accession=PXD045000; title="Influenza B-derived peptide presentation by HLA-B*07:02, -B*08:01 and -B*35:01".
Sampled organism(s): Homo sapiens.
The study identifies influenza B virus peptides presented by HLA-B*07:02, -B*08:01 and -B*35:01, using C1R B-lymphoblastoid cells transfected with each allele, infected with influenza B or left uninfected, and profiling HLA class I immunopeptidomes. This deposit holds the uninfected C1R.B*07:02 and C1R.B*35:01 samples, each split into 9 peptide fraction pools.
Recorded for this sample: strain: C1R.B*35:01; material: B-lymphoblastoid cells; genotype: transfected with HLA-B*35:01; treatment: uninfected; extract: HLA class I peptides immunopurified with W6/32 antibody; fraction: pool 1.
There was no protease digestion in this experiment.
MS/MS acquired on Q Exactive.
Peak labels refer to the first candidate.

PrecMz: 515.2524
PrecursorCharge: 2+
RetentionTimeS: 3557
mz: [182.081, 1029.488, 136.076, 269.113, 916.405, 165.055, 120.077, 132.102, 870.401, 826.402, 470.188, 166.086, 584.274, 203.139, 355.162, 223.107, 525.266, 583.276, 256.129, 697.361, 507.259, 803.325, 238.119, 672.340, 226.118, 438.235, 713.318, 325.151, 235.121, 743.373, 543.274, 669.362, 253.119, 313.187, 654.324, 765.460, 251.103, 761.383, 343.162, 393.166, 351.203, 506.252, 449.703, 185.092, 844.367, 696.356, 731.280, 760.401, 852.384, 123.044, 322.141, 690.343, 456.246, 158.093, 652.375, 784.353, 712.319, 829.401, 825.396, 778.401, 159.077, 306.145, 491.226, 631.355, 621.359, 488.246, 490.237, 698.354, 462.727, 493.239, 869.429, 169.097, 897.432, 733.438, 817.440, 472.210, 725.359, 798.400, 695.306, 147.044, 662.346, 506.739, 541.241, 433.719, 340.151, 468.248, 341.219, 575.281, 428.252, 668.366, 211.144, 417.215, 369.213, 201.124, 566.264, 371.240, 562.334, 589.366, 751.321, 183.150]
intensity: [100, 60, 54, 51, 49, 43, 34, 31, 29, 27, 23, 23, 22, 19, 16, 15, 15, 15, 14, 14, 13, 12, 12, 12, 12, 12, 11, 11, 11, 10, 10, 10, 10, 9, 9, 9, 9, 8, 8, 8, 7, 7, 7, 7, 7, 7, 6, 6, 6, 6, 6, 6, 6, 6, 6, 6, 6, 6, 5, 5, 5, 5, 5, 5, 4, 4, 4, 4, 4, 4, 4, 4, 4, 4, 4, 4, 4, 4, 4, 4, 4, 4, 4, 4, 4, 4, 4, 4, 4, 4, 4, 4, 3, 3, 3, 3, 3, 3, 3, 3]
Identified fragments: {"immonium Y": 136.076, "y1": 182.081, "b2": 185.092, "b3-H2O": 238.119, "y2-H2O": 251.103, "b3": 256.129, "y2": 269.113, "SFA internal": 306.145, "y3-H2O": 322.141, "b4-H2O": 325.151, "y3": 340.151, "b4": 343.162, "PASL internal": 369.213, "a5": 428.252, "b5-H2O": 438.235, "b5": 456.246, "parent-NH3++": 506.739, "b6-H2O": 525.266, "b6": 543.274, "a7": 662.346, "b7-H2O": 672.340, "b7": 690.343, "b8-H2O": 743.373, "b8": 761.383, "parent": 1029.488}
Peptide call: SPASLSFASY [0.99]
Mods: none
Molecular formula: C47H68N10O16
Monoisotopic mass: 1028.4815 Da
Error: +8.5 ppm
Matched intensity: 38%
Cleavages seen: 8 of 9
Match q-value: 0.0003
Protein match: Protein mono-ADP-ribosyltransferase PARP4 (PARP4, Q9UKK3)
Species: Homo sapiens
Stretches of unproven order: S1-P2
Further peaks fit a co-eluting peptide: LPQEDLEAL (2+), giving y1 132.102, y2 203.139, b2 211.144, b4 468.248, b5 583.276, b6 696.356, b7 825.396